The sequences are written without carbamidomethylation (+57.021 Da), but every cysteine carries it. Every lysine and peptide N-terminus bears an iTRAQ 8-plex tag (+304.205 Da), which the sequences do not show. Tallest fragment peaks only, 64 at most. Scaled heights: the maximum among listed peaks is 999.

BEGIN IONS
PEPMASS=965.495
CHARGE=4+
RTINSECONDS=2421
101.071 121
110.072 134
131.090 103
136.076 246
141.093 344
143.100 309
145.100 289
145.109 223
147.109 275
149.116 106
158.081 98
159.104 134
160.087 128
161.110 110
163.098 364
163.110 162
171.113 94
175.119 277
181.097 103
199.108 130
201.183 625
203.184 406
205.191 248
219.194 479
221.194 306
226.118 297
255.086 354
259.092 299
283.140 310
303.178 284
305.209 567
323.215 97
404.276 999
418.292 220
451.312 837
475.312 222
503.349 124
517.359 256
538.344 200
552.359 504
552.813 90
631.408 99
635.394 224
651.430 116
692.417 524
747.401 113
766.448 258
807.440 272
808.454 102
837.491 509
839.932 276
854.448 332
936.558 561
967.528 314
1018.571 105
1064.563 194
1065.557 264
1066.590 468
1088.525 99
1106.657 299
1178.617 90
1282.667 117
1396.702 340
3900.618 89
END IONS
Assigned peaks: y(1)+ at 451.312, y(2)+ at 538.344, y(3)+ at 635.394, y(4)+ at 692.417, y(5)+ at 807.440, y(8)++ at 552.813, y(24)++ at 1396.702, b(1)+ at 404.276, b(2)+ at 517.359, b(3)+ at 631.408, b(8)+ at 1178.617, imm(Q) at 101.071, imm(H) at 110.072, intact tag at 305.209
Top hit: VINDN(deam)FGLAEGLMTTVHSM(ox)TATQPTVDGPSK picked at isotope +2 - 0.30; else VINDNFGLAEGLMTTVHSM(ox)TATQPTVDGPSK picked at isotope +3 - 0.25; else VIN(deam)DNFGLAEGLMTTVHSM(ox)TATQPTVDGPSK picked at isotope +2 - 0.25; else VINDNFGLAEGLM(ox)TTVHSMTATQPTVDGPSK picked at isotope +3 - 0.05
Taxon: Microcystis aeruginosa

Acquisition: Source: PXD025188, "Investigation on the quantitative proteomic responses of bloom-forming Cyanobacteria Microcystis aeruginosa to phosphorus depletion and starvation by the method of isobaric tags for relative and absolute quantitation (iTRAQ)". The biological source of the sample is Microcystis aeruginosa. Experimental condition: strain: FACHB-905; material: cells; medium: BG-11 with varied phosphorus; time: 7 days; mixed conditions: phosphorus 5.4 mg/L (2 replicates), 0.054 mg/L (3 replicates), 0 mg/L (3 replicates); fraction: SCX fraction 7. Protease used: trypsin. Tandem mass spectra were obtained on Q Exactive HF by means of HCD fragmentation.